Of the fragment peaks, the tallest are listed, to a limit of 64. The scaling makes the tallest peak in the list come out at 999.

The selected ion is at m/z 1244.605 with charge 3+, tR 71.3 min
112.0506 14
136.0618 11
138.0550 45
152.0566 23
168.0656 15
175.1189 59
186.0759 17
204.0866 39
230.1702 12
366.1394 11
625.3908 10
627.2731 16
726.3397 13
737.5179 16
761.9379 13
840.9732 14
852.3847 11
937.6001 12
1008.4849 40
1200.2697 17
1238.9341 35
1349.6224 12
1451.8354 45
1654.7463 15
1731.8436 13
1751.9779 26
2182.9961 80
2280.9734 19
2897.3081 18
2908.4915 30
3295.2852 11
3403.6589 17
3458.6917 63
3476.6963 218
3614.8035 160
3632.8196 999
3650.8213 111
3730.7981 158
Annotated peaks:
y1 +R: 175.1189
y5: 627.2731
y6 +V: 726.3397
y22: 2280.9734
b1 +[+304.2071]-K[+304.2071]: 737.5179
b3 +AE: 937.6001
b7 2+: 625.3908
b9 +SN[+0.9840]: 1451.8354
b10 2+ +A: 761.9379
b12 2+ +TG: 840.9732
b13 +A: 1751.9779
y8-H3PO4: 852.3847
y9-H3PO4: 1008.4849
y16-H3PO4: 1654.7463
y22-H3PO4: 2182.9961
y30-H3PO4: 2897.3081
b25-H3PO4: 2908.4915
p-NH3 3+: 1238.9341
Proposed sequence: [+304.2071]-K[+304.2071]AEGAALSN[+0.9840]ATGAVESTSQAGDRGS[+79.9663]VSSYDR [90%]
Formula: C138[13C]14H250N41[15N]4O61P | Matched intensity: 19% | Species: Rattus norvegicus | Precursor neutral mass: 3730.793 Da

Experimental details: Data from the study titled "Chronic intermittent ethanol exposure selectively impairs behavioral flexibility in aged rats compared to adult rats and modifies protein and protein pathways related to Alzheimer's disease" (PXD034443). Sampled organism(s): Rattus norvegicus. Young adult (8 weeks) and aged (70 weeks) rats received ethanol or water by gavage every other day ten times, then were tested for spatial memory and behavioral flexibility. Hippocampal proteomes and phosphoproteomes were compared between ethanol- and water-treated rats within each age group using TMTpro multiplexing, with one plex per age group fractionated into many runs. Recorded for this sample: material: hippocampus; time: young adult (8 weeks old at start); extract: phosphopeptide enrichment; tmt mix: ethanol gavage and water gavage rats; fraction: 10. Cleaved with trypsin. The instrument in this experiment was Q Exactive HF.